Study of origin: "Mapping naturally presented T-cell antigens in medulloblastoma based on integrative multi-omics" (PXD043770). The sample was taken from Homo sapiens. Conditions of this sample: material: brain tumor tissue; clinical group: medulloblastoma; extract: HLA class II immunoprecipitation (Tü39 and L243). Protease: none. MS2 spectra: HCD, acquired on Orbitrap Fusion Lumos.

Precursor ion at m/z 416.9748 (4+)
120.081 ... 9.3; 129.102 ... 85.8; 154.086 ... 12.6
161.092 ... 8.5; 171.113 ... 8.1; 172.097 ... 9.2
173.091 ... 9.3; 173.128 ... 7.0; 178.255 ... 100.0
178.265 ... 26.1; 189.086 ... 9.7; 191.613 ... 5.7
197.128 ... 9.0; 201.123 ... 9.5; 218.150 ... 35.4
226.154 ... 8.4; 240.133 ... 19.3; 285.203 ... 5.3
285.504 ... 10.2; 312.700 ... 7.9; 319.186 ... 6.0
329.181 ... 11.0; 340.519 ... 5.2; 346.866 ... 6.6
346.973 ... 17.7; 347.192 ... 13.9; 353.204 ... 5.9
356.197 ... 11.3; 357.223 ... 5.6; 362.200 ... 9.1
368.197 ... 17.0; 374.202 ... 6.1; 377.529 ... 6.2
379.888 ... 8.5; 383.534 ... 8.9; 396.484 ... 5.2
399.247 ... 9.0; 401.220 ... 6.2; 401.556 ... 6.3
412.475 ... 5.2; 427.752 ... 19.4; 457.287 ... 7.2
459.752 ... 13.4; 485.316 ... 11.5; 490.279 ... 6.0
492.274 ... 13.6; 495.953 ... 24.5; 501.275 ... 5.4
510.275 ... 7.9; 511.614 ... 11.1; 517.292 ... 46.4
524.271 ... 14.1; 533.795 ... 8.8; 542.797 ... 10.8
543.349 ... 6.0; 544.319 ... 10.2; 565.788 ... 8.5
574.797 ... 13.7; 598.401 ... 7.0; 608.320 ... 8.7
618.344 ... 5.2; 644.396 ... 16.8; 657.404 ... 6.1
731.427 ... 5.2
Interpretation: RKNPKFM[Oxidation]ETVAEKA 0.99
Mods: oxidation on M7; Chemical formula: C72H121N21O22S; Matched intensity: 26%; Bonds covered: 8 of 13; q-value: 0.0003; Measured neutral mass: 1663.870 Da; Order not fixed by the main ion series: R1-K2, P4-K5, F6-M7, V10-A11, K13-A14
Peak annotations: 218.150 -> y2 | 347.192 -> y3 | 517.292 -> y5 | 618.344 -> y6 | 285.203 -> b2 | 399.247 -> b3 | 312.700 -> b5++ | 459.752 -> b7++ | 524.271 -> b8++ | 574.797 -> b9++ | 383.534 -> b9+++ | 201.123 -> y2-NH3 | 329.181 -> y3-H2O | 191.613 -> b3-NH3++ | 565.788 -> b9-H2O++ | 412.475 -> precursor-H2O++++ | 120.081 -> imm F